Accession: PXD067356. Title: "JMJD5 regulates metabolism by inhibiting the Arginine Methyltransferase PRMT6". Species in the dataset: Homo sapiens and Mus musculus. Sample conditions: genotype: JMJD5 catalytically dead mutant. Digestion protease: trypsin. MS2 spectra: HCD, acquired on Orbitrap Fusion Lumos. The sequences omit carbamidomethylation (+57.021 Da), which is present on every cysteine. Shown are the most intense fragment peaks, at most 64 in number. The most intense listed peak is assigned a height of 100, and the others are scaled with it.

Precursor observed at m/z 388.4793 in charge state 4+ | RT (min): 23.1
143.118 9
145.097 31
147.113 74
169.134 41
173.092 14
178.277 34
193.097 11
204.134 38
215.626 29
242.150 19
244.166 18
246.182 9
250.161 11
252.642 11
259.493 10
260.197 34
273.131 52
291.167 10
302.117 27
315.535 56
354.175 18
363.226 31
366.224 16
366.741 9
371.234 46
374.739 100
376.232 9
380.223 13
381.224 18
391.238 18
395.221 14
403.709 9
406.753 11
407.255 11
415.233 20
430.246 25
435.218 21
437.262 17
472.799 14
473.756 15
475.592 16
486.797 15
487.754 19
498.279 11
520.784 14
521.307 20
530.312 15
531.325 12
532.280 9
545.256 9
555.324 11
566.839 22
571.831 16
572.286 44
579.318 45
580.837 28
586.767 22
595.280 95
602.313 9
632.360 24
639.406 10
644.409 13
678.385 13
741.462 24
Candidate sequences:
  NLRRVHPVSTMIK	0.99
Modifications: none; Calculated mass: 1549.8875 Da; Error: +0.4 ppm; Cleavages seen: 8 of 12; Measured neutral mass: 1549.888 Da
Peaks accounted for: 147.113 is y1 +K, 260.197 is y2 +I, 391.238 is y3 +M, 579.318 is y5 +ST, 678.385 is y6 +V, 639.406 is b5, 259.493 is b6 3+ +H, 437.262 is b7 2+ +P, 486.797 is b8 2+ +V, 530.312 is b9 2+ +S, 580.837 is b10 2+ +T, 366.224 is b3-H2O, 380.223 is b6-NH3 2+, 521.307 is b9-H2O 2+, 571.831 is b10-H2O 2+